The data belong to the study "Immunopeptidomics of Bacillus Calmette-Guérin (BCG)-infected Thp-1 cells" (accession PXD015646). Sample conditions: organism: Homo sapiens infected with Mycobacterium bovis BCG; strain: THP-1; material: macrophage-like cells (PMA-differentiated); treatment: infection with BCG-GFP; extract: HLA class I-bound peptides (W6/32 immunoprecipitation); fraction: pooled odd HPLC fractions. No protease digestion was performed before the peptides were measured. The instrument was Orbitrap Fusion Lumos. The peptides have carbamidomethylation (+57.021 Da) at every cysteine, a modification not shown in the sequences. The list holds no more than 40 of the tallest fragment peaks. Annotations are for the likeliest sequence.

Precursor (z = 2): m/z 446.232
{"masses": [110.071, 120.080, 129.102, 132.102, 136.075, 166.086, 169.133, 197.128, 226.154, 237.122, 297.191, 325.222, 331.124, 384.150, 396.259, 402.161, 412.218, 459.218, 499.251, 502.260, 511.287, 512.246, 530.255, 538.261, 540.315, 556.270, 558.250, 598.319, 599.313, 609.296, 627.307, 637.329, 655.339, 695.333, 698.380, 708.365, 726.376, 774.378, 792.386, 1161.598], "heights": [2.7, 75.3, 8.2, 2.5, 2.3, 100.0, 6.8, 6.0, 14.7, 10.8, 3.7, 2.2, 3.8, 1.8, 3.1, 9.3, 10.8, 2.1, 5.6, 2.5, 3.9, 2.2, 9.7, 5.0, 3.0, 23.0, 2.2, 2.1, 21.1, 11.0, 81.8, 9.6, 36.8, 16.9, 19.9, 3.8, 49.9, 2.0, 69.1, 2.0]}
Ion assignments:
120.080 → imm(F)
166.086 → y1
169.133 → a2
197.128 → b2
226.154 → int PK
237.122 → y2
297.191 → int PKA
325.222 → b3
331.124 → int ADSG
396.259 → b4
412.218 → int PKAD
499.251 → int PKADS
511.287 → b5
556.270 → int PKADSG
598.319 → b6
637.329 → b7-H2O
655.339 → b7
695.333 → y7
698.380 → a8
708.365 → b8-H2O
726.376 → b8
774.378 → y8-H2O
792.386 → y8
First choice: VPKADSGAF, 99%
Calculated mass: 890.4498 Da | Backbone bonds with an ion: 8 of 8 | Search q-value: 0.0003 | Neutral mass: 890.449 Da | Residues the ladder does not order: none